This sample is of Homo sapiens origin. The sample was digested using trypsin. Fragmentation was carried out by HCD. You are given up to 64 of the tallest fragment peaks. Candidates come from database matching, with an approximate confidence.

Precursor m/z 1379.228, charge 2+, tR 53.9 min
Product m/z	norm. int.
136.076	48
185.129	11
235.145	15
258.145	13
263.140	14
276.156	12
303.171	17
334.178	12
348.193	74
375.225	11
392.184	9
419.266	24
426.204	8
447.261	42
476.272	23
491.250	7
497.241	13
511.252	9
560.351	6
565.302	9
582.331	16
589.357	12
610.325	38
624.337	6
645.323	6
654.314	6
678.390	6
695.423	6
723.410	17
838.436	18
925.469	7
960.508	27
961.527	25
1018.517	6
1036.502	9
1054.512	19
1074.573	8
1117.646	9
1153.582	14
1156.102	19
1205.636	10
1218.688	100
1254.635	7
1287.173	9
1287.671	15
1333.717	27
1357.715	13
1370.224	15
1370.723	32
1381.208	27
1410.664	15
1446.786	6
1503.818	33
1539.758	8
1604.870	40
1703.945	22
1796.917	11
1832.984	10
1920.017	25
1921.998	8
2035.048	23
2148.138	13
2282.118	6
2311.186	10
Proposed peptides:
1. LAYVYLDSEVTGLDTRPFQLTVEK 0.99
Molecular formula: C126H197N29O40
Bonds covered: 19 of 23
Protein: 1-aminocyclopropane-1-carboxylate synthase-like protein 1 (ACCS, Q96QU6)
Residues the ladder does not order: L1-A2, P17-Q19, E23-K24
Matched peaks: 276.156 -> y2 | 375.225 -> y3 | 476.272 -> y4 | 589.357 -> y5 | 961.527 -> y8 | 1117.646 -> y9 | 1218.688 -> y10 | 1333.717 -> y11 | 1446.786 -> y12 | 1503.818 -> y13 | 1604.870 -> y14 | 1703.945 -> y15 | 1832.984 -> y16 | 1920.017 -> y17 | 960.508 -> y17^2 | 2035.048 -> y18 | 2148.138 -> y19 | 1074.573 -> y19^2 | 2311.186 -> y20 | 1156.102 -> y20^2 | 1205.636 -> y21^2 | 1287.173 -> y22^2 | 185.129 -> b2 | 348.193 -> b3 | 447.261 -> b4 | 610.325 -> b5 | 723.410 -> b6 | 838.436 -> b7 | 925.469 -> b8 | 1054.512 -> b9 | 1153.582 -> b10 | 1254.635 -> b11 | 1539.758 -> b14 | 1796.917 -> b16 | 258.145 -> y2-H2O | 1036.502 -> b9-H2O | 419.266 -> a4 | 582.331 -> a5 | 1370.224 -> prec-H2O^2 | 1370.723 -> prec-NH3^2 | 235.145 -> int YV-CO | 263.140 -> int YV | 334.178 -> int AYV | 392.184 -> int YLD | 426.204 -> int YVY | 491.250 -> int VYLD | 497.241 -> int AYVY | 136.076 -> Y immonium | 1287.671 -> y22^2 iso1